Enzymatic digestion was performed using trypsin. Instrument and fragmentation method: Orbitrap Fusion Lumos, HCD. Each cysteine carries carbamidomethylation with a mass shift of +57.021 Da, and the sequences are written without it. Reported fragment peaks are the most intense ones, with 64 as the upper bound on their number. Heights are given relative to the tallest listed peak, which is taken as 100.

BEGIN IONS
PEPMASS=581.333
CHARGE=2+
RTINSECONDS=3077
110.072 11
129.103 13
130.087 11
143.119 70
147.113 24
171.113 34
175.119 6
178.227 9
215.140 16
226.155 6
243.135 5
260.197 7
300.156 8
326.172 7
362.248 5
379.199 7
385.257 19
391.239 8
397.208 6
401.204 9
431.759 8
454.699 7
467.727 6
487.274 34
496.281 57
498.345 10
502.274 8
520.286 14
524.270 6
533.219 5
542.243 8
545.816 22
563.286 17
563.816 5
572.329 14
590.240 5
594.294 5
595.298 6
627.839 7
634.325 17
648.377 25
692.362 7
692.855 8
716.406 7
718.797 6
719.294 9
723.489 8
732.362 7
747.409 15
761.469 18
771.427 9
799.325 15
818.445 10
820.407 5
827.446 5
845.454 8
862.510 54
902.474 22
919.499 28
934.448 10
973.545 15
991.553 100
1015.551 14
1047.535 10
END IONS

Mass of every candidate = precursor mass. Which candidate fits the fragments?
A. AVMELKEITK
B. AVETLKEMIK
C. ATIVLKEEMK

Best fit: B
Count of matched b and y ions: 6 for A, 17 for B and 3 for C.

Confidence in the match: near certain, 99%
Annotated peaks: 147.113 is y(1) +K, 260.197 is y(2) +I, 391.239 is y(3) +M, 520.286 is y(4) +E, 648.377 is y(5) +K, 761.469 is y(6) +L, 862.510 is y(7) +T, 431.759 is y(7)++, 991.553 is y(8) +E, 496.281 is y(8)++, 545.816 is y(9)++ +V, 171.113 is b(2) +AV, 300.156 is b(3) +E, 401.204 is b(4) +T, 771.427 is b(7) +LKE, 902.474 is b(8) +M, 1015.551 is b(9) +I, 129.103 is y(1)-H2O, 130.087 is y(1)-NH3, 502.274 is y(4)-H2O, 973.545 is y(8)-H2O, 487.274 is y(8)-H2O++, 143.119 is a(2), 572.329 is precursor-H2O++, 215.140 is TL internal
Looks chimeric with: EITALAPSTMK/2 at m/z 581.31, with 243.135 is b(2), 563.286 is y(5), 634.325 is y(6), 747.409 is y(7), 818.445 is y(8), 919.499 is y(9)